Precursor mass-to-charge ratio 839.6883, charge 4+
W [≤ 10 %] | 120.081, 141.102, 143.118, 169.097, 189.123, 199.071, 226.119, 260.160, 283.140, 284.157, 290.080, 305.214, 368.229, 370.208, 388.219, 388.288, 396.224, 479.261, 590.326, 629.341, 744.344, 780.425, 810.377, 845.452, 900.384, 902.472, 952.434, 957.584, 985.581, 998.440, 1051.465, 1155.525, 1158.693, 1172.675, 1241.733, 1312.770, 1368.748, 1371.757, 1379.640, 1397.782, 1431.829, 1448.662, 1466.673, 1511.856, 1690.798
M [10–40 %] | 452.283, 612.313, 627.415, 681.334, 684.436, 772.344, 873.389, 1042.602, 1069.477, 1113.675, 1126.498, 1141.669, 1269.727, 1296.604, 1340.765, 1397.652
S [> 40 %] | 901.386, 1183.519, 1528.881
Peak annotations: {"189.123": "y2", "260.160": "y3", "388.219": "y4", "845.452": "y9", "902.472": "y10", "1431.829": "y12", "1528.881": "y13", "452.283": "b1", "612.313": "b2", "772.344": "b3", "901.386": "b4", "998.440": "b5", "1069.477": "b6", "1126.498": "b7", "1183.519": "b8", "1296.604": "b9", "1397.652": "b10", "370.208": "y4-H2O", "1511.856": "y13-NH3", "1051.465": "b6-H2O", "1379.640": "b10-H2O", "1466.673": "b11-H2O", "744.344": "a3", "873.389": "a4", "1155.525": "a8", "141.102": "internal PA-CO", "169.097": "internal PA", "226.119": "internal PAG", "283.140": "internal PAGG", "290.080": "internal C(cam)E", "396.224": "internal PAGGL", "627.415": "internal PPK(tmtpro)", "684.436": "internal PPK(tmtpro)G", "120.081": "imm(F)", "305.214": "whole tag"}
Proposed peptide: (tmtpro)-FC(cam)C(cam)EPAGGLTSLTEPPK(tmtpro)GPGFGVQAGL
Match confidence: secure, 99%
Alternatives: none found
Modified residues: a TMTpro tag on the N-terminus, carbamidomethylation on C2, carbamidomethylation on C3 and a TMTpro tag on K17
Elemental formula: C137[13C]14H237N33[15N]4O44S2
Calculated mass: 3354.7238 Da
Backbone bonds with an ion: 17 of 26
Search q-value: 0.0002
Protein match: NADH dehydrogenase [ubiquinone] flavoprotein 2, mitochondrial (Ndufv2, P19234)
Position in protein: 222-248
Measured neutral mass: 3354.724 Da
Order taken from the database: S11-E14, P16-K17, P19-V23, G26-L27

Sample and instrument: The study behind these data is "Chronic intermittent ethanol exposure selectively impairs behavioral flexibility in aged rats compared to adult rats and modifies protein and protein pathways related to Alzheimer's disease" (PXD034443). The origin of the sample is Rattus norvegicus. Protease for the digest: trypsin. Source instrument: Q Exactive HF.